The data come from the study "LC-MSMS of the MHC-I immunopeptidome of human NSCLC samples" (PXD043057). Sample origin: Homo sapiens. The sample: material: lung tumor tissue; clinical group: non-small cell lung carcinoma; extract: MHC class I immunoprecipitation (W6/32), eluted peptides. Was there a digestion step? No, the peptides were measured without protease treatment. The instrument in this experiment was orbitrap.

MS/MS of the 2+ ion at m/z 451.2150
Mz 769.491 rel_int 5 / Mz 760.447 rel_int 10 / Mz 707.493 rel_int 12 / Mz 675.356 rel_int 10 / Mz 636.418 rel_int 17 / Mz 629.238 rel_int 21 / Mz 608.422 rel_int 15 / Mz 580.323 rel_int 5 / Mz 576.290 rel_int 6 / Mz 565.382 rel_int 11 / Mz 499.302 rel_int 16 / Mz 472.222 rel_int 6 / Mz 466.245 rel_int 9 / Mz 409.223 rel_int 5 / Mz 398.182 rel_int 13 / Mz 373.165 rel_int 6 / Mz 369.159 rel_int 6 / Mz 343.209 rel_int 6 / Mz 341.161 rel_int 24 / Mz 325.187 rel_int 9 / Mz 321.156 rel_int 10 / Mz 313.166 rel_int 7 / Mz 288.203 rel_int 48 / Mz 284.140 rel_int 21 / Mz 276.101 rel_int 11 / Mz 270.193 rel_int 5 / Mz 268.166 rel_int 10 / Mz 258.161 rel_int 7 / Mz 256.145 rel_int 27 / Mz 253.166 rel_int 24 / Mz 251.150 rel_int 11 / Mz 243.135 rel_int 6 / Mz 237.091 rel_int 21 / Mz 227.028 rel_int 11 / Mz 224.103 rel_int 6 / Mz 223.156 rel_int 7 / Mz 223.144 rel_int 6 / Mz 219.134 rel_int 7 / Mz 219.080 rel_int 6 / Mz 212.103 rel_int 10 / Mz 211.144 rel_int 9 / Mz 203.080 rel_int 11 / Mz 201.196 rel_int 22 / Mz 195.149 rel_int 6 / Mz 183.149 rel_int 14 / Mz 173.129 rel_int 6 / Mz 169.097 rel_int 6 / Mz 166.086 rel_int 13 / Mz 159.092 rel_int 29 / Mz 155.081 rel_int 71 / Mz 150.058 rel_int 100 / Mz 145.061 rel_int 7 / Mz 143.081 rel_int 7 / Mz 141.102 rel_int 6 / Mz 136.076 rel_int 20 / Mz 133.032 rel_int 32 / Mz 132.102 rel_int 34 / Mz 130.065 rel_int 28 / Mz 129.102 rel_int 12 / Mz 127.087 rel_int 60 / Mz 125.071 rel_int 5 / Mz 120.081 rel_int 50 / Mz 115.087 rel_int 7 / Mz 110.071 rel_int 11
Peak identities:
150.058	y1+
237.091	y2+
155.081	b2+
268.166	b3+
325.187	b4+
219.080	y2-H2O+
276.101	y3-H2O+
127.087	a2+
341.161	int(GPW)
398.182	int(GPWG)
159.092	imm W
Hits:
  GPLGPWGSM (confidence 0.99)
Formula: C41H60N10O11S | Calculated monoisotopic mass: 900.4164 Da | Precursor error: -1.0 ppm | Bond coverage: 5 of 8 | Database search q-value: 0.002 | From protein: MAPK-interacting and spindle-stabilizing protein-like (MAPK1IP1L, Q8NDC0) | Measured neutral mass: 900.415 Da | Residues the ladder does not order: G1-P2, P5-G7